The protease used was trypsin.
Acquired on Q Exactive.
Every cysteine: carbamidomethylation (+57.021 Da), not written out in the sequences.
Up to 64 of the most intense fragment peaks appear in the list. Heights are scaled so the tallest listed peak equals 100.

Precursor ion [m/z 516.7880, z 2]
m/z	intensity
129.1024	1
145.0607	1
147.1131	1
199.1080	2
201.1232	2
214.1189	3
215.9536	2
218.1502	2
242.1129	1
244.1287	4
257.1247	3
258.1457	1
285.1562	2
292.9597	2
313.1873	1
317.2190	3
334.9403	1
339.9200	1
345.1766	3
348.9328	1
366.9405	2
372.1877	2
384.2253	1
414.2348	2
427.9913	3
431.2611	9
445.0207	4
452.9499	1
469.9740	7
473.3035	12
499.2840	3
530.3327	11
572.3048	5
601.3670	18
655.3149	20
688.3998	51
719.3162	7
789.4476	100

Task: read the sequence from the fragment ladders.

The precursor ion at m/z 516.7880 carries charge 2+, so its neutral mass is 1031.561 Da.

Series: y; read from: C-terminus; start: water plus a proton (19.018):
y1 147.1131: +128.0953 = K
y2 218.1502: +71.0371 = A
y3 317.2190: +99.0688 = V
y4 431.2611: +114.0421 = N
y5 530.3327: +99.0716 = V
y6 601.3670: +71.0343 = A
y7 688.3998: +87.0328 = S
y8 789.4476: +101.0478 = T
From the last y ion to the whole peptide (MH+): 243.12 = tentatively D + K, or R + S, order unknown

b fragments, read from the N-terminus, starting with one proton (1.007):
b2 145.0607: +144.0534 = tentatively G + S, order unknown
b3 244.1287: +99.0680 = V
b4 345.1766: +101.0479 = T

Putting the steps together: [144.0534]VTSAVNVAK. This is not a full sequence.

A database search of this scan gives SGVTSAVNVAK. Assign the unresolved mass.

The gap of 144.0534 is SG, calculated 144.053.
The whole peptide comes to 1031.561 Da, against 1031.561 measured.

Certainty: 99%
Fragment annotation: {"y1-18": 129.1024, "b2": 145.0607, "y1": 147.1131, "y2-17": 201.1232, "internal VN": 214.1189, "y2": 218.1502, "b3": 244.1287, "internal GVT": 258.1457, "internal AVN": 285.1562, "internal VNV": 313.1873, "y3": 317.2190, "b4": 345.1766, "internal SAVN": 372.1877, "internal AVNV": 384.2253, "y4-17": 414.2348, "y4": 431.2611, "y5": 530.3327, "y6": 601.3670, "y7": 688.3998, "y8": 789.4476}